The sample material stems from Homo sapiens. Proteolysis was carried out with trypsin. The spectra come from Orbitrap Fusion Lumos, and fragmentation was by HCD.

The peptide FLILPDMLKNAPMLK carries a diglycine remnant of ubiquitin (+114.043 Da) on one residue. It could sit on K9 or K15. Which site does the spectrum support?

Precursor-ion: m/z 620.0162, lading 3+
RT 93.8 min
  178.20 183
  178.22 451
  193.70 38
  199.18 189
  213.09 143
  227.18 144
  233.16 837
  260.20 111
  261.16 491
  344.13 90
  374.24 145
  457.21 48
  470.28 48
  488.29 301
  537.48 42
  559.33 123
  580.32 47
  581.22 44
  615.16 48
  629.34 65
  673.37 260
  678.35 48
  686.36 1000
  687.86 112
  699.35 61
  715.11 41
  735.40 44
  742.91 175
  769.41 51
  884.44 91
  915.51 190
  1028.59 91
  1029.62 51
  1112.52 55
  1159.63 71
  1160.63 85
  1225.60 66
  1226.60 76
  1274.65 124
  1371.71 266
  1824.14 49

The modification is located at K9, i.e. FLILPDMLK[+114.0429]NAPMLK. The observation of y2 at 260.20, y4 at 488.29 and y5 at 559.33 is consistent with K9 and inconsistent with K15.

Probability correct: 99%
Fragment assignments:
| m/z | ion |
|---|---|
| 199.18 | int. LI-CO |
| 213.09 | int. PD |
| 227.18 | int. LI |
| 233.16 | a2 |
| 260.20 | y2 |
| 261.16 | b2 |
| 344.13 | int. PDM |
| 374.24 | b3 |
| 457.21 | int. LPDM |
| 470.28 | y4-H2O |
| 488.29 | y4 |
| 559.33 | y5 |
| 580.32 | y9++ |
| 673.37 | y6 |
| 686.36 | y11++ |
| 699.35 | int. PDMLK[+114.0429] |
| 742.91 | y12++ |
| 915.51 | y7 |
| 1028.59 | y8 |
| 1159.63 | y9 |
| 1160.63 | y9 isotope |
| 1274.65 | y10 |
| 1371.71 | y11 |